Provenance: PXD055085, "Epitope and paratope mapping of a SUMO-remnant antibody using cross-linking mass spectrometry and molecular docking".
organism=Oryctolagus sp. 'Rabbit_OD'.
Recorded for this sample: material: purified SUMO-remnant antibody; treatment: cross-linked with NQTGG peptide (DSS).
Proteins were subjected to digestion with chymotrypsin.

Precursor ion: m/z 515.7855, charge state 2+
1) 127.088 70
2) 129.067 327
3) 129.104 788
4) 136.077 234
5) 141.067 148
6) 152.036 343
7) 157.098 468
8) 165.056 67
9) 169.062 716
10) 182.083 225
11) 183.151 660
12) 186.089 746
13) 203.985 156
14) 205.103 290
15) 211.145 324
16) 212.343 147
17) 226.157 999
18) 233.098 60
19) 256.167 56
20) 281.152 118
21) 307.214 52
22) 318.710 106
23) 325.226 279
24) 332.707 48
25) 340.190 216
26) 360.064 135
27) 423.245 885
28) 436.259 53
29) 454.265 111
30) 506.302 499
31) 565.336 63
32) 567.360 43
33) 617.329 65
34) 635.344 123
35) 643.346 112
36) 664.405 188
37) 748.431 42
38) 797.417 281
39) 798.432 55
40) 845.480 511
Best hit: GQPLEPKVY - secure, 99%
PTMs: none | Mass error: +6.7 ppm | Matched intensity: 45% | Observed mass: 1029.556 Da | Stretches of unproven order: G1-Q2, P6-K7
Peaks accounted for: 182.083 y1, 281.152 y2, 506.302 y4, 635.344 y5, 748.431 y6, 845.480 y7, 423.245 y7^2+, 186.089 b2, 617.329 y5-H2O, 169.062 b2-NH3, 325.226 internal-PKV, 340.190 internal-PLE, 565.336 internal-PLEPK, 664.405 internal-PLEPKV, 136.077 imm Y